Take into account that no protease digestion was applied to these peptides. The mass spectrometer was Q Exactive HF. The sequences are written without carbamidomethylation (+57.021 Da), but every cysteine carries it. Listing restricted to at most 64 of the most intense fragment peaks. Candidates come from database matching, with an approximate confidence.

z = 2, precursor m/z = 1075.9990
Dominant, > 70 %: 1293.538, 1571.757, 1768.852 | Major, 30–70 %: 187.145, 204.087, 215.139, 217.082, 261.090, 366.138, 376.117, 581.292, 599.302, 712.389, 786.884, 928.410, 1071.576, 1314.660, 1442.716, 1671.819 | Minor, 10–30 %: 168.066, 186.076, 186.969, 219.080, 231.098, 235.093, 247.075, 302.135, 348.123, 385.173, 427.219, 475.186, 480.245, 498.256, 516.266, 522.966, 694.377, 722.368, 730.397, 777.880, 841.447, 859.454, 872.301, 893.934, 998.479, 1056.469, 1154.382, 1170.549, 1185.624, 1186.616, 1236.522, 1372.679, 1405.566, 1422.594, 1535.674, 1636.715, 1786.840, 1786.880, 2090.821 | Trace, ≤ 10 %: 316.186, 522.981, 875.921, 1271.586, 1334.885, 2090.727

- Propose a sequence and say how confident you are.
  TLTEATLQGRNEGAEVDMES (prob. 99%)

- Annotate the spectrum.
  235.093  y2+
366.138  y3+
1236.522  y11+
1293.538  y12+
215.139  b2+
316.186  b3+
516.266  b5+
730.397  b7+
1071.576  b10+
1185.624  b11+
1314.660  b12+
1442.716  b14+
1571.757  b15+
217.082  y2-H2O+
348.123  y3-H2O+
427.219  b4-H2O+
498.256  b5-H2O+
599.302  b6-H2O+
712.389  b7-H2O+
777.880  b15-NH3++
1768.852  b17-NH3+
187.145  a2+
219.080  internal-DM-CO
231.098  internal-TE
247.075  internal-DM
261.090  internal-ME
302.135  internal-TEA
376.117  internal-DME
475.186  internal-EVDM